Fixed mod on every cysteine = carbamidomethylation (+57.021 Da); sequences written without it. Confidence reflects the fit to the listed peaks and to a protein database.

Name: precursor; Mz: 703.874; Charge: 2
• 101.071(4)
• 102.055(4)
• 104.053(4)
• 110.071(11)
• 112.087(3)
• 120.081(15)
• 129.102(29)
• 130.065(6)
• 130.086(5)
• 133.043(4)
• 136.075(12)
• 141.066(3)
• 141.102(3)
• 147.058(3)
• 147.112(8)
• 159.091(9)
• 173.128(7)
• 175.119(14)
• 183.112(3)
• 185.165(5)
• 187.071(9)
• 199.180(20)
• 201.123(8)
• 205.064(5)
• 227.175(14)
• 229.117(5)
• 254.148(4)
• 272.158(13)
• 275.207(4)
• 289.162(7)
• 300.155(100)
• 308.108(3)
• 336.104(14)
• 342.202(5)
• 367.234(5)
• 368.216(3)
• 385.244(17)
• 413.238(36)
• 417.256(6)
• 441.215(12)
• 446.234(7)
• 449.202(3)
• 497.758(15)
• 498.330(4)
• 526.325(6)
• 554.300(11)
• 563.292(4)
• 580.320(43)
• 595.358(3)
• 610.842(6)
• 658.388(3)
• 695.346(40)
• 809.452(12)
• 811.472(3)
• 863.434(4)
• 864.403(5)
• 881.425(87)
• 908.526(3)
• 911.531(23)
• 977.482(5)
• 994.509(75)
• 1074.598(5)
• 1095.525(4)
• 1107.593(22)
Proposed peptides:
- ADIILWDYKNR - very strong, 99%
Mods: none; Explained intensity: 73%; Bonds covered: 9 of 10; Protein's organism: Homo sapiens; Measured neutral mass: 1405.733 Da; Order not fixed by the main ion series: A1-D2
Assignments: 175.119: y1; 289.162: y2; 417.256: y3; 580.320: y4; 695.346: y5; 881.425: y6; 441.215: y6++; 994.509: y7; 497.758: y7++; 1107.593: y8; 554.300: y8++; 610.842: y9++; 187.071: b2; 300.155: b3; 413.238: b4; 526.325: b5; 563.292: y4-NH3; 864.403: y6-NH3; 977.482: y7-NH3; 272.158: a3; 385.244: a4; 498.330: a5; 199.180: internal II-CO; 201.123: internal DI-CO; 227.175: internal II; 229.117: internal DI; 342.202: internal DII; 112.087: R-NH3 immonium; 136.075: Y immonium; 159.091: W immonium

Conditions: The sample analysed here came from Homo sapiens. Experimental condition: material: ejaculated spermatozoa. Proteins were cut into peptides with trypsin. Precursor fragmentation: HCD.